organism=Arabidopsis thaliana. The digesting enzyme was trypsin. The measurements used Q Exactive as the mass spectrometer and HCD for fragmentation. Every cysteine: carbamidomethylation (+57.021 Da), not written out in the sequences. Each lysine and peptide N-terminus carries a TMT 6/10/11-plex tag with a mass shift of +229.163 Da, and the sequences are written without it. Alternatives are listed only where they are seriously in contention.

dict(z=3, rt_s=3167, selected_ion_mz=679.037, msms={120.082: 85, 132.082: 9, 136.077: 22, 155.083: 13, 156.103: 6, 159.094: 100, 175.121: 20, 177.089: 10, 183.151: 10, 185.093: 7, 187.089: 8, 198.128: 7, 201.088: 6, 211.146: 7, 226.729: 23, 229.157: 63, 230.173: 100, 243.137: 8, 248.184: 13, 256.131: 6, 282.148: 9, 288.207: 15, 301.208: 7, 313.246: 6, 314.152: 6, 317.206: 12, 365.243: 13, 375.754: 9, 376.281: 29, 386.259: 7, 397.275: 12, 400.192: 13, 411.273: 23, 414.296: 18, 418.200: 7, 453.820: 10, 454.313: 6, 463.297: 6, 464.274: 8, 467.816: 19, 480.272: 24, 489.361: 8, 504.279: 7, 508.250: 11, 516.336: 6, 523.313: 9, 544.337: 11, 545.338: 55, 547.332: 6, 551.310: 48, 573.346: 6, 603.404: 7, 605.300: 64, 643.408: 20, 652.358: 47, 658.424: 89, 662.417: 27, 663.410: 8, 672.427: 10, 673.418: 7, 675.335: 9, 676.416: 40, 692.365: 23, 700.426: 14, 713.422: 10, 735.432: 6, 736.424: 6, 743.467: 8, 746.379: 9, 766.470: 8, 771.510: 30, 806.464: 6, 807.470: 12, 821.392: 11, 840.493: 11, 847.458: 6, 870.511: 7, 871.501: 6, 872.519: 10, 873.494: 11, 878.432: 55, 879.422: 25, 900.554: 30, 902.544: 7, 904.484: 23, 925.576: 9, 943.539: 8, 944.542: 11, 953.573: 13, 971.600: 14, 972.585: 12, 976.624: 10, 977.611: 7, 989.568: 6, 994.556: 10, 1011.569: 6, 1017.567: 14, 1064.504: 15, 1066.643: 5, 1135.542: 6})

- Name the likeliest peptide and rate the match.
  #1 ALMLIEAWGESTSELR (secure, 99%)

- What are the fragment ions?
  imm W = 159.094 | y_1 = 175.121 | intact tag = 230.173 | y_2 = 288.207 | b_1 = 301.208 | b_2 = 414.296 | y_4 = 504.279 | b_3 = 545.338 | b_4 = 658.424 | y_6-NH3 = 675.335 | y_6 = 692.365 | b_5 = 771.510 | y_8 = 878.432 | y_8 isotope = 879.422 | b_6 = 900.554 | b_7-H2O = 953.573 | b_7 = 971.600 | y_9 = 1064.504 | y_10 = 1135.542

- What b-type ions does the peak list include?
  b1, b2, b3, b4, b5, b6 and b7.